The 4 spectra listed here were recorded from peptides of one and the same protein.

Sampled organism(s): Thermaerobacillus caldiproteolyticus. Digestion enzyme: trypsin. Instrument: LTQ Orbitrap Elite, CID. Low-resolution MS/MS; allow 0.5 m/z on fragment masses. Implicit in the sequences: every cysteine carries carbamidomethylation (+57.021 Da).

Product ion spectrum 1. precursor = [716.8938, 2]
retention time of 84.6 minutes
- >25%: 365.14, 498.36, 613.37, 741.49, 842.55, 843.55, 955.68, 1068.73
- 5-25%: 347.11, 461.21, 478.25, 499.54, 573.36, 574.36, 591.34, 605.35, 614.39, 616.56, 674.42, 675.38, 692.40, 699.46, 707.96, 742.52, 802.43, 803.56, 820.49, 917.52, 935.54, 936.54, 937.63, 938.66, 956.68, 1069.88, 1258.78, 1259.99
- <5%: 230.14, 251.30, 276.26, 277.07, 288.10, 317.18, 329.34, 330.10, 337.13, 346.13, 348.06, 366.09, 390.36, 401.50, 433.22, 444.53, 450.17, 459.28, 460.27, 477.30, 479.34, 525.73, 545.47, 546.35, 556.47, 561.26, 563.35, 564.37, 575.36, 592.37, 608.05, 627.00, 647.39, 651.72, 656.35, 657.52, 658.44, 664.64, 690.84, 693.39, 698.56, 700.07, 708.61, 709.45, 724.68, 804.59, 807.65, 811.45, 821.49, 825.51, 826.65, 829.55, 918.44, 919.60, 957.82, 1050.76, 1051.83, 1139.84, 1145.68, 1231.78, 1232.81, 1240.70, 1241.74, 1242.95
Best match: NSYLLTQDPLIR (confident, 99%)
Peak annotations: 337.13 a3; 347.11 b3-H2O; 365.14 b3; 366.09 b3 isotope; 460.27 b4-H2O; 461.21 b4-NH3; 478.25 b4; 479.34 b4 isotope; 498.36 y4; 499.54 y4 isotope; 563.35 a5; 573.36 b5-H2O; 591.34 b5; 592.37 b5 isotope; 613.37 y5; 614.39 y5 isotope; 616.56 y10²⁺; 674.42 b6-H2O; 692.40 b6; 693.39 b6 isotope; 707.96 precursor-H2O²⁺; 741.49 y6; 742.52 y6 isotope; 802.43 b7-H2O; 820.49 b7; 821.49 b7 isotope; 825.51 y7-NH3; 826.65 y7-NH3 isotope; 842.55 y7; 843.55 y7 isotope; 917.52 b8-H2O; 935.54 b8; 936.54 b8 isotope; 955.68 y8; 956.68 y8 isotope; 1050.76 y9-H2O; 1051.83 y9-H2O isotope; 1068.73 y9; 1069.88 y9 isotope; 1145.68 b10; 1231.78 y10; 1232.81 y10 isotope; 1241.74 b11-NH3; 1258.78 b11

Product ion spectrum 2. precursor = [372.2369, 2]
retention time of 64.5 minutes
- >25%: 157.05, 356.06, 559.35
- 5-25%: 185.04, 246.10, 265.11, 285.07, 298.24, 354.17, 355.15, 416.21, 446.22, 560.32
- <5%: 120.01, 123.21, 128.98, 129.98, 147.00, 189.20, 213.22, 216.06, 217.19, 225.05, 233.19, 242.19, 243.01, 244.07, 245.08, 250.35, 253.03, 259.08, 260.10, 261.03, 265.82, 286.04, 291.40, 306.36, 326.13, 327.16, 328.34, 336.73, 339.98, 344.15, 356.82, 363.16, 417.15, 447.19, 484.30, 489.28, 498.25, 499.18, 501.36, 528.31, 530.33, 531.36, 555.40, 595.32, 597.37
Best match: AILDAIK (probable, 95%)
Peak annotations: 157.05 a2; 185.04 b2; 298.24 b3; 336.73 y6²⁺; 446.22 y4; 447.19 y4 isotope; 484.30 b5; 559.35 y5; 560.32 y5 isotope

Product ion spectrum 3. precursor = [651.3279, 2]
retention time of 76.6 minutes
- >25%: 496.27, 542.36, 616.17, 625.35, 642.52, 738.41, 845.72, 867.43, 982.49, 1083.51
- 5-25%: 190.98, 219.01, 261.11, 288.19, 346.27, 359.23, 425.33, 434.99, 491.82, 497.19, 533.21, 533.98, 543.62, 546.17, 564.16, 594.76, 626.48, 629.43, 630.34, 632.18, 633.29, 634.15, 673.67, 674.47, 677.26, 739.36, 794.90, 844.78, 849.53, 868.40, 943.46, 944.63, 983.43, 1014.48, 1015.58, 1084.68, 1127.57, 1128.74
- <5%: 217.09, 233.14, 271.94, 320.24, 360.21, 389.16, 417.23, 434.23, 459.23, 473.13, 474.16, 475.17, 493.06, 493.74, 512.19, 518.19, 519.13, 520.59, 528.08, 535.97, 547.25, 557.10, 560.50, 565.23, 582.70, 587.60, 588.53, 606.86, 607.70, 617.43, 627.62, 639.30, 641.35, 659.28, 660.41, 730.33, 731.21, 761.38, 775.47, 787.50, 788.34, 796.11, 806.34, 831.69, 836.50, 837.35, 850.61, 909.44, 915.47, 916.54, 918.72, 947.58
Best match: AFTDEIEHAIR (confident, 99%)
Peak annotations: 190.98 a2; 219.01 b2; 288.19 y2; 320.24 b3; 359.23 y3; 360.21 y3 isotope; 417.23 b4-H2O; 425.33 y7-H2O²⁺; 491.82 y8²⁺; 496.27 y4; 497.19 y4 isotope; 533.21 y9-H2O²⁺; 542.36 y9²⁺; 546.17 b5-H2O; 547.25 b5-H2O isotope; 564.16 b5; 565.23 b5 isotope; 616.17 y10²⁺; 625.35 y5; 626.48 y5 isotope; 642.52 precursor-H2O²⁺; 659.28 b6-H2O; 677.26 b6; 738.41 y6; 739.36 y6 isotope; 788.34 b7-H2O; 806.34 b7; 849.53 y7-H2O; 850.61 y7-H2O isotope; 867.43 y7; 868.40 y7 isotope; 943.46 b8; 944.63 b8 isotope; 982.49 y8; 983.43 y8 isotope; 1014.48 b9; 1015.58 b9 isotope; 1083.51 y9; 1084.68 y9 isotope; 1127.57 b10; 1128.74 b10 isotope

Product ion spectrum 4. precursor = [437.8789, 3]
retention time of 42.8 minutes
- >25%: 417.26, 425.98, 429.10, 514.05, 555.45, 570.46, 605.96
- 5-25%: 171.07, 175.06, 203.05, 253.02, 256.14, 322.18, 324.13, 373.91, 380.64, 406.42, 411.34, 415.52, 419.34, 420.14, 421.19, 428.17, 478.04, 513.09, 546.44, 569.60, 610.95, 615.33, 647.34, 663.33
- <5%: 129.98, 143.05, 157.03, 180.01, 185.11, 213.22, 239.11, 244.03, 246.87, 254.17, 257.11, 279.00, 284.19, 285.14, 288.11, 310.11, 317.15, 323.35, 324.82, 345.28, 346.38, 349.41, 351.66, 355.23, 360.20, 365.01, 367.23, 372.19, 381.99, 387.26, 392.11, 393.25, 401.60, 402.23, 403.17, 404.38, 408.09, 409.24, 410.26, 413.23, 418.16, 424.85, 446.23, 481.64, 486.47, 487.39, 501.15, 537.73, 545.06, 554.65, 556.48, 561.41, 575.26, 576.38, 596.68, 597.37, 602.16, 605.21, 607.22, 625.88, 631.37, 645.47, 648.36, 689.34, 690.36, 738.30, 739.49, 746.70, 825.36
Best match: TTFHSYEEGLK (confident, 99%)
Peak annotations: 175.06 a2; 185.11 b2-H2O; 203.05 b2; 317.15 y3; 322.18 a3; 413.23 y7²⁺; 428.17 y4-H2O; 446.23 y4; 546.44 y9-H2O²⁺; 555.45 y9²⁺; 575.26 y5; 576.38 y5 isotope; 605.96 y10²⁺; 825.36 y7

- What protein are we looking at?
  Rubrerythrin (HNR31_003413, A0A7W0C0B9).

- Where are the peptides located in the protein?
  AILDAIK (39-45), TTFHSYEEGLK (103-113), NSYLLTQDPLIR (128-139), AFTDEIEHAIR (145-155).

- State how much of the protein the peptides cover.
  41 out of 164 residues (25%).